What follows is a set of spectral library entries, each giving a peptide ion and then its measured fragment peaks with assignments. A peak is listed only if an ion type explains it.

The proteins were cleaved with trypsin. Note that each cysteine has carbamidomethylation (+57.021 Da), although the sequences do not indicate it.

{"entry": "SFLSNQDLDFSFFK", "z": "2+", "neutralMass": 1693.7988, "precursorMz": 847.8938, "peak_list": [[417.203, 0.08, "b4-H2O+"], [528.269, 0.47, "y4+"], [660.286, 0.06, "b6-NH3+"], [675.342, 0.60, "y5+"], [790.369, 0.51, "y6+"], [903.450, 0.47, "y7+"], [1018.482, 0.75, "y8+"], [1129.515, 0.20, "y9-NH3+"], [1146.538, 0.30, "y9+"], [1243.546, 0.06, "y10-NH3+"], [1260.598, 0.42, "y10+"], [1330.599, 0.11, "y11-NH3+"], [1347.626, 1.00, "y11+"], [1460.697, 0.18, "y12+"]]}
Confidence: 0.99